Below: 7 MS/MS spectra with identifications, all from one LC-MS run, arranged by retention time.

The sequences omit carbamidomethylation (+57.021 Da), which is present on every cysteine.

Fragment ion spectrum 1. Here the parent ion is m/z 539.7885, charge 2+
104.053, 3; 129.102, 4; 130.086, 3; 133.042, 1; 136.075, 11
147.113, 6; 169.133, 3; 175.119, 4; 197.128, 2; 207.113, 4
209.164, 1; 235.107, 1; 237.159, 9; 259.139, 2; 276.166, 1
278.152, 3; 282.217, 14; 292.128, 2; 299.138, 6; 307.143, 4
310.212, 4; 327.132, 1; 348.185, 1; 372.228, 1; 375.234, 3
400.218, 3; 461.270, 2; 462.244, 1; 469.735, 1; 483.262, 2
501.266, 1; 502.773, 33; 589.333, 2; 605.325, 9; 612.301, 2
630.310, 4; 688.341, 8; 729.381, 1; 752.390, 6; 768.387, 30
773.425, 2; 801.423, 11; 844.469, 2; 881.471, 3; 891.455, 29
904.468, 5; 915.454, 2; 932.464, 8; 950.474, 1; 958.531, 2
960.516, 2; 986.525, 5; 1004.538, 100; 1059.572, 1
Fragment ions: y1 +K (147.113) | y2 +M (278.152) | y6 (773.425) | y7 +A (844.469) | b2 +SF (235.107) | b4 +AR (462.244) | b6 +PE (688.341) | b7 +L (801.423) | b8 +M (932.464) | y1-H2O (129.102) | y1-NH3 (130.086) | a2 (207.113) | a8 (904.468) | imm(M) (104.053)
Peptide call: SFARPELMK [0.90]
Calculated mass: 1077.5641 Da | Matched intensity: 17% | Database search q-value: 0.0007 | Neutral mass: 1077.562 Da
Looks chimeric with: YYYQLNSK, charge 2, m/z 539.76; its peaks: b2 (327.132) | y3 (348.185) | y4 (461.270) | y5 (589.333) | y6 (752.390) | y7 (915.454)

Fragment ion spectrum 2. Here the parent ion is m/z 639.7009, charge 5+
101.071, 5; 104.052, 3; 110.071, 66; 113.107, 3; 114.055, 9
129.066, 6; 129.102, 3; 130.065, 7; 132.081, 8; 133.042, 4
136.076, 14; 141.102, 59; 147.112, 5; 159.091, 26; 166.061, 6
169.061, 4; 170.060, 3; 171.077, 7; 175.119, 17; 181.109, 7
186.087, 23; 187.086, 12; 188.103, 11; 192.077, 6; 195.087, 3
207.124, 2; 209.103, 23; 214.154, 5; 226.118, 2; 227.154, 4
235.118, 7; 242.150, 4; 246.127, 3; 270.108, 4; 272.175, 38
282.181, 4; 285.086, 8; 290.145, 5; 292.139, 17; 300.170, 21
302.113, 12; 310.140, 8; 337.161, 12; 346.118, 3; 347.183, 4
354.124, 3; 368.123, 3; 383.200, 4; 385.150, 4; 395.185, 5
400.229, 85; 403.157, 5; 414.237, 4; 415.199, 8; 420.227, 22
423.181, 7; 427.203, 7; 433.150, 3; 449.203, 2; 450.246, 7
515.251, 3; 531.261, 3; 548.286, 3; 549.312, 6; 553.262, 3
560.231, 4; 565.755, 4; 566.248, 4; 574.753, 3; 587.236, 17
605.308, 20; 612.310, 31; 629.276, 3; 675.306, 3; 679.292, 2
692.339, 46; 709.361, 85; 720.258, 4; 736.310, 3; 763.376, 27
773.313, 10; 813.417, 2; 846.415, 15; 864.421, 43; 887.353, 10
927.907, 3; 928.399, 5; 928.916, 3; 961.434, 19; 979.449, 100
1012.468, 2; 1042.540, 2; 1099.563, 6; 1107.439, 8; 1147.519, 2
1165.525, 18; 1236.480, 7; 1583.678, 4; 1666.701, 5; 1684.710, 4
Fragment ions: y1 +R (175.119) | y3 +PQ (400.229) | y5 +PD (612.310) | y6 +P (709.361) | y7 +H (846.415) | y9 +PV (1042.540) | y10 +G (1099.563) | b1 +[+42.0106]-A (114.055) | b2 +G (171.077) | b14(2+) (679.292) | b15(2+) +N (736.310) | y3-NH3 (383.200) | y6-NH3 (692.339) | y7-NH3(2+) (415.199) | int PGH (292.139) | int PPD (310.140) | int SSNN (403.157) | int PGHM (423.181) | imm(Q) (101.071) | imm(M) (104.052) | imm(H) (110.071) | imm(C(cam)) (133.042)
Peptide call: [+42.0106]-AGQPGHMPHGGSSNNLCHTLGPVHPPDPQR [0.90]
Calculated mass: 3193.4683 Da | Matched intensity: 36% | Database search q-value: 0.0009 | Neutral mass: 3193.468 Da

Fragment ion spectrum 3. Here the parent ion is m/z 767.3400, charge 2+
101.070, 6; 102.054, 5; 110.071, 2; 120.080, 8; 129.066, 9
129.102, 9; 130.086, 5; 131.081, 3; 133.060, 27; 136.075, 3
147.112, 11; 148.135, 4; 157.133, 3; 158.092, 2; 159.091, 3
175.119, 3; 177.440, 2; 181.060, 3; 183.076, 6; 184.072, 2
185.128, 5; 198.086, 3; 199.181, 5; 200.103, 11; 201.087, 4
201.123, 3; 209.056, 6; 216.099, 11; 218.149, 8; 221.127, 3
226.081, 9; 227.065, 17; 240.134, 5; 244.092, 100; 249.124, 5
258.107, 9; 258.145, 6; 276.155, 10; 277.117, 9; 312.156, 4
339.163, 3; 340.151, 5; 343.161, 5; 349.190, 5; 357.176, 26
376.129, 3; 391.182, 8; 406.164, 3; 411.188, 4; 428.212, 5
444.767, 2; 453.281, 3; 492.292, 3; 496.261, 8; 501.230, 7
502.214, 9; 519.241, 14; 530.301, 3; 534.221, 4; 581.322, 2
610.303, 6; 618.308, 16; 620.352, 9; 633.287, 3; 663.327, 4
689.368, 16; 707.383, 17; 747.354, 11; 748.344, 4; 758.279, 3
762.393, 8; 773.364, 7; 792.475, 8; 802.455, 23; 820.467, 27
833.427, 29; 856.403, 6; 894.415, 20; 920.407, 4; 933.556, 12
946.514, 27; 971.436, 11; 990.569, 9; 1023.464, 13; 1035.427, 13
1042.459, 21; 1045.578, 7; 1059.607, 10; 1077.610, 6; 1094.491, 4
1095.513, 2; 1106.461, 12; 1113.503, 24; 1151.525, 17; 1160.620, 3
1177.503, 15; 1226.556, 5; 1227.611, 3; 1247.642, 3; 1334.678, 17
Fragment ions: y1 +K (147.112) | y2 +A (218.149) | y3 +M (349.190) | y4 +F (496.261) | y5 +N (610.303) | y6 +Y (773.364) | y7 +M[+15.9949] (920.407) | y8 +D (1035.427) | y9 +A (1106.461) | y10 +A (1177.503) | b2 +DQ (244.092) | b3 +L (357.176) | b4 +A (428.212) | y1-H2O (129.102) | y1-NH3 (130.086) | y2-NH3 (201.123) | y7-CH4SO (856.403) | y9-CH4SO (1042.459) | y10-CH4SO (1113.503) | b2-H2O (226.081) | b2-NH3 (227.065) | b3-H2O (339.163) | b3-NH3 (340.151) | b4-NH3 (411.188) | a2 (216.099) | int AAD (258.107) | imm(Q) (101.070) | imm(F) (120.080) | imm(Y) (136.075)
Peptide call: DQLAADM[+15.9949]YNFMAK [0.99]
Calculated mass: 1532.6640 Da | Matched intensity: 39% | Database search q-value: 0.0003 | Neutral mass: 1532.665 Da

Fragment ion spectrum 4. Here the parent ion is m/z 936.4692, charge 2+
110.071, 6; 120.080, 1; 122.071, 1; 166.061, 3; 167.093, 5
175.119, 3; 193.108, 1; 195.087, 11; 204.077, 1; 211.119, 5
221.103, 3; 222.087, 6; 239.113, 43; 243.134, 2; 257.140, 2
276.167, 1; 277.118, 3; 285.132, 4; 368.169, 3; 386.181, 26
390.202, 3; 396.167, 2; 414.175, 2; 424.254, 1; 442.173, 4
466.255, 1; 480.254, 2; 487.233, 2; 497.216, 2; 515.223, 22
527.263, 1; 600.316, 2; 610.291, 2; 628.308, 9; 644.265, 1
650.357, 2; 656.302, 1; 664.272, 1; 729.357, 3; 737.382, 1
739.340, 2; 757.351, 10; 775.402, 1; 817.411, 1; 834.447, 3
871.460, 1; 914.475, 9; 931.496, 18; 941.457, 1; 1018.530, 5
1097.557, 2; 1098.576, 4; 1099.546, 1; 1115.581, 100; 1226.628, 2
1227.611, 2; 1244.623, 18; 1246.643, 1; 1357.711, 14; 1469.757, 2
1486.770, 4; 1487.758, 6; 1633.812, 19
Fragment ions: y1 +R (175.119) | y2 +T (276.167) | y4 +GF (480.254) | y6 +GL (650.357) | y8 +PS (834.447) | y9 +P (931.496) | y9(2+) (466.255) | y10 +S (1018.530) | y11 +P (1115.581) | y12 +E (1244.623) | y13 +L (1357.711) | y14 +E (1486.770) | y15 +F (1633.812) | y15(2+) (817.411) | b2 +TH (239.113) | b3 +F (386.181) | b4 +E (515.223) | b5 +L (628.308) | b6 +E (757.351) | y9-NH3 (914.475) | y11-H2O (1097.557) | y12-H2O (1226.628) | y12-NH3 (1227.611) | b2-H2O (221.103) | b3-H2O (368.169) | b4-H2O (497.216) | b5-H2O (610.291) | b6-H2O (739.340) | a2 (211.119) | a4 (487.233) | a5 (600.316) | a6 (729.357) | int EL (243.134) | int HF-CO (257.140) | int FE (277.118) | int HF (285.132) | int FEL (390.202) | int HFE-H2O (396.167) | int HFE (414.175) | int HFEL (527.263) | imm(H) (110.071) | imm(F) (120.080)
Peptide call: THFELEPSPPSGLGFTR [0.99]
Calculated mass: 1870.9214 Da | Matched intensity: 87% | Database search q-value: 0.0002 | Neutral mass: 1870.924 Da

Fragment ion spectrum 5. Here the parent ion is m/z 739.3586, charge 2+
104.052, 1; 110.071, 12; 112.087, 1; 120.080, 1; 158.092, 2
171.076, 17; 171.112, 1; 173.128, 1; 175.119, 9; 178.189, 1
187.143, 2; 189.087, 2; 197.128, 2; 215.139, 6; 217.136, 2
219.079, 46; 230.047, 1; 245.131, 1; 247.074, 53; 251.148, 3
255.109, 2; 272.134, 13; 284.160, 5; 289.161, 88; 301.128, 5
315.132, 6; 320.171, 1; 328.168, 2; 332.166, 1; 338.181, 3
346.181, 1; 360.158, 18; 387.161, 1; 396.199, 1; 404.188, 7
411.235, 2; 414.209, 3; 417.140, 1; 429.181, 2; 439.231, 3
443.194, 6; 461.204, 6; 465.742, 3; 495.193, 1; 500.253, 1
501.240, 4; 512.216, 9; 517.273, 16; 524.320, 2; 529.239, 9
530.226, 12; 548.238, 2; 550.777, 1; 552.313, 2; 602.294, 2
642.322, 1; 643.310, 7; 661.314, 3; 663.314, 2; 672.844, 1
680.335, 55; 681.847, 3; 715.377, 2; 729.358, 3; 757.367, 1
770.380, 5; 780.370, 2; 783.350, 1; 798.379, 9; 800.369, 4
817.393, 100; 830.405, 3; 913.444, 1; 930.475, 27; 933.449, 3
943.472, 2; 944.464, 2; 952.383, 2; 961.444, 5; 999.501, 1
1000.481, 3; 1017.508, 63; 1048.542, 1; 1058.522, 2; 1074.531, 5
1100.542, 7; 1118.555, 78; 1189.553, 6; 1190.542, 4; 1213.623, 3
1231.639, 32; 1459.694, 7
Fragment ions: y1 +R (175.119) | y2 +N (289.161) | y3 +D (404.188) | y4 +L (517.273) | y5 +Y (680.335) | y6 +H (817.393) | y7 +L (930.475) | y7(2+) (465.742) | y8 +S (1017.508) | y9 +T (1118.555) | y10 +L (1231.639) | y11(2+) +M (681.847) | b2 +DM (247.074) | b3 +L (360.158) | b4 +T (461.204) | b5 +S (548.238) | b6 +L (661.314) | b7 +H (798.379) | b8 +Y (961.444) | b9 +L (1074.531) | b10 +D (1189.553) | y1-NH3 (158.092) | y2-NH3 (272.134) | y3-NH3 (387.161) | y5-NH3 (663.314) | y6-NH3 (800.369) | y7-NH3 (913.444) | y8-H2O (999.501) | y8-NH3 (1000.481) | y9-H2O (1100.542) | y9-H2O(2+) (550.777) | y10-H2O (1213.623) | y11-H2O(2+) (672.844) | b4-H2O (443.194) | b5-H2O (530.226) | b6-H2O (643.310) | b7-H2O (780.370) | a2 (219.079) | a3 (332.166) | a7 (770.380) | a8 (933.449) | int TS-H2O (171.076) | int LT-CO (187.143) | int TS (189.087) | int LT-H2O (197.128) | int LT (215.139) | int ML-CO (217.136) | int ML (245.131) | int LH (251.148) | int HY (301.128) | int SLH-H2O (320.171) | int MLT-H2O (328.168) | int SLH (338.181) | int MLT (346.181) | int LHY (414.209) | int TSLH (439.231) | int SLHY (501.240) | int HYLD (529.239) | imm(M) (104.052) | imm(H) (110.071) | imm(R-NH3) (112.087)
Peptide call: DMLTSLHYLDNR [0.99]
Calculated mass: 1476.7031 Da | Matched intensity: 91% | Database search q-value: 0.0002 | Neutral mass: 1476.703 Da

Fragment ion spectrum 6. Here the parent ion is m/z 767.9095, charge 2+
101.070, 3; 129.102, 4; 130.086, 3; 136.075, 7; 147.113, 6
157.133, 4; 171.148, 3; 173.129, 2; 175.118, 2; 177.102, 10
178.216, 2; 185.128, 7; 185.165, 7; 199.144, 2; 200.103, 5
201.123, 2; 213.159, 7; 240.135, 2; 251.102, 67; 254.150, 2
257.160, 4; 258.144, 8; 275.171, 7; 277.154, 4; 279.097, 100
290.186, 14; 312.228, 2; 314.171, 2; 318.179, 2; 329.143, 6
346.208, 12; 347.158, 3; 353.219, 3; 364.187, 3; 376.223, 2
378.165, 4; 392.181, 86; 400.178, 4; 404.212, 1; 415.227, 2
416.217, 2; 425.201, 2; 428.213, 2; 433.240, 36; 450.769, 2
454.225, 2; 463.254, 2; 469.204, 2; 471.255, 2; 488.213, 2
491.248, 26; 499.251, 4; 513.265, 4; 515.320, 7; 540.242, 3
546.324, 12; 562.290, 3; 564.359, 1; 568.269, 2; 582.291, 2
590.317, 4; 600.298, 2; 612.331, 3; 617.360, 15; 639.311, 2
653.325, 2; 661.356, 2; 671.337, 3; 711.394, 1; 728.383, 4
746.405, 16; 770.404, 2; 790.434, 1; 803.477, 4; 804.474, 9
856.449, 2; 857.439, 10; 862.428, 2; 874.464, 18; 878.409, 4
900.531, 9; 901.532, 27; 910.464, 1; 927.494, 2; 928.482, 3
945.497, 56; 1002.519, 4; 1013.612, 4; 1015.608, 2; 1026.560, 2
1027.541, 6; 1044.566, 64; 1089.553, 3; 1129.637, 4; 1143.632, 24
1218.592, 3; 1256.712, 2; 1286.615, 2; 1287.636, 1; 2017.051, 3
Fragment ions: y1 +K (147.113) | y2 +Q (275.171) | y3 +A (346.208) | y4 +S (433.240) | y5 +L (546.324) | y6 +A (617.360) | y7 +E (746.405) | y8 +Q (874.464) | y9 +A (945.497) | y10 +V (1044.566) | y11 +V (1143.632) | y12 +L (1256.712) | b2 +DY (279.097) | b3 +L (392.181) | b4 +V (491.248) | b5 +V (590.317) | b6 +A (661.356) | y1-H2O (129.102) | y1-NH3 (130.086) | y2-H2O (257.160) | y2-NH3 (258.144) | y4-H2O (415.227) | y4-NH3 (416.217) | y8-H2O (856.449) | y8-NH3 (857.439) | y9-H2O (927.494) | y10-H2O (1026.560) | y10-NH3 (1027.541) | a2 (251.102) | a3 (364.187) | a4 (463.254) | int AL-CO (157.133) | int VV-CO (171.148) | int LS-CO (173.129) | int AL (185.128) | int LV-CO (185.165) | int VV (199.144) | int AQ (200.103) | int LS (201.123) | int LV (213.159) | int YL (277.154) | int LVV (312.228) | int EAL (314.171) | int AQE (329.143) | int YLV (376.223) | int AQEA (400.178) | int VAQE (428.213) | imm(Q) (101.070) | imm(Y) (136.075)
Peptide call: DYLVVAQEALSAQK [0.99]
Calculated mass: 1533.8039 Da | Matched intensity: 78% | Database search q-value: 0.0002 | Neutral mass: 1533.804 Da

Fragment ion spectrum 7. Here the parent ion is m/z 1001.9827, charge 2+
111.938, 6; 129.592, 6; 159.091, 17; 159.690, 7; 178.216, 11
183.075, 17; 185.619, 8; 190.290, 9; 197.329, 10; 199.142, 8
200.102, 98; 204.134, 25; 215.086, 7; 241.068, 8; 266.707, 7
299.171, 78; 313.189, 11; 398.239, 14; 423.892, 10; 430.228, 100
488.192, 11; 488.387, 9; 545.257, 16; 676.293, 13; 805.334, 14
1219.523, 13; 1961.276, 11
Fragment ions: y2 +GK (204.134) | y4 +PE (430.228) | y5 +D (545.257) | y6 +M (676.293) | y7 +E (805.334) | y10 +WDI (1219.523) | b2 +AQ (200.102) | b3 +V (299.171) | b4 +V (398.239) | b2-NH3 (183.075) | int VV (199.142) | int WWD (488.192) | imm(W) (159.091)
Peptide call: AQVVLSWWDIEMDPEGK [0.99]
Calculated mass: 2001.9506 Da | Matched intensity: 78% | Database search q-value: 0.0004 | Neutral mass: 2001.951 Da

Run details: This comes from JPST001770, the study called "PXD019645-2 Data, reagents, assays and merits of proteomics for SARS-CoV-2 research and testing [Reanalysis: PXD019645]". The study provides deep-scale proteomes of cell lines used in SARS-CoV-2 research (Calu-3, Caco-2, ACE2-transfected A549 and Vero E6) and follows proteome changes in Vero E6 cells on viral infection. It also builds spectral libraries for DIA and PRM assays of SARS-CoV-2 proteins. Cell line proteomes, deep-scale with peptide fractionation; LC-MS/MS on an Orbitrap Fusion Lumos; reanalysed with MaxQuant. Protease for the digest: trypsin. Run on Orbitrap Fusion Lumos.